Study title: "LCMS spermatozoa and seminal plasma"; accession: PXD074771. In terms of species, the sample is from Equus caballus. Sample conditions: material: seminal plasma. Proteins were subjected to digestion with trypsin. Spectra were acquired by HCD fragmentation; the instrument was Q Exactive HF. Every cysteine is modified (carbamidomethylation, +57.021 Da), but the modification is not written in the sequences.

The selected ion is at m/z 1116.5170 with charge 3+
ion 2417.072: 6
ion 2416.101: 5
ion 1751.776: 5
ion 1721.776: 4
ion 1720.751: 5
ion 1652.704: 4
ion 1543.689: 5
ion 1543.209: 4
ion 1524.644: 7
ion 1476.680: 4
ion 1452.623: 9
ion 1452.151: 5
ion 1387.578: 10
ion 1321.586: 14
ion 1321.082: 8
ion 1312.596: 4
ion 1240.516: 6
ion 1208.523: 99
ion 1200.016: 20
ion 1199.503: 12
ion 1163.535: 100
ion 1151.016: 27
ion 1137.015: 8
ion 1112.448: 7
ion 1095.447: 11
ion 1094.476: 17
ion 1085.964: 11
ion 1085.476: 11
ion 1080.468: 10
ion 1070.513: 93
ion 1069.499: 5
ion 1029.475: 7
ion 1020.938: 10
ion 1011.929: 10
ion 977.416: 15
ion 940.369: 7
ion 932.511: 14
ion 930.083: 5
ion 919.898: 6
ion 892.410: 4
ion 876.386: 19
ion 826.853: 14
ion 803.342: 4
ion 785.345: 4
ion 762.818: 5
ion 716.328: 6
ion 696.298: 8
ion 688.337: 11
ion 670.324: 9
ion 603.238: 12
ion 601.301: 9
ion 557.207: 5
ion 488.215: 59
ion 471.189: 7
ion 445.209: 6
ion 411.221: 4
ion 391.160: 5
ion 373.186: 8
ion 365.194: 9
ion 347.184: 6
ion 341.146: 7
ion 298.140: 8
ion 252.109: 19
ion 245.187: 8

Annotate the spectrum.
{"y2 +LL": 245.187, "y8": 932.511, "b2 +HN": 252.109, "b3 +L": 365.194, "b6 +SED": 696.298, "b8 +ED": 940.369, "b10 +TA": 1112.448, "b11 +Q": 1240.516, "b12 +F": 1387.578, "b13 +H": 1524.644, "b13^2": 762.818, "b14 +Q": 1652.704, "b14^2": 826.853, "b15 +V": 1751.776, "b15^2": 876.386, "b16^2 +S": 919.898, "b17^2 +D": 977.416, "b18^2 +S": 1020.938, "b19^2 +F": 1094.476, "b20^2 +L": 1151.016, "b21^2 +D": 1208.523, "b23^2 +PQ": 1321.082, "b25^2 +FD": 1452.151, "b3-H2O": 347.184, "b18-H2O^2": 1011.929, "b19-H2O^2": 1085.476, "b19-NH3^2": 1085.964, "b21-H2O^2": 1199.503, "b21-NH3^2": 1200.016, "b27-NH3^2": 1543.689, "internal DPQ": 341.146, "internal PQF": 373.186, "internal QFD": 391.160, "internal DPQF": 488.215, "internal PQFDL": 601.301, "internal PQFDLS": 688.337, "b23^2 13C": 1321.586}

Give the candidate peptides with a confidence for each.
HNLSEDEDTAQFHQVSDSFLDPQFDLSLL
ID confidence: very high, 99%

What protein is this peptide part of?
Kallikrein-1E2 (KLK1E2, Q6H321), residues 78 to 106.

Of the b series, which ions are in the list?
b2, b3, b6, b8, b10, b11, b12, b13, b14, b15, b16, b17, b18, b19, b20, b21, b23 and b25.

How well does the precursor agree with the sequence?
We calculate m/z 1116.5161, so the error is +0.8 ppm.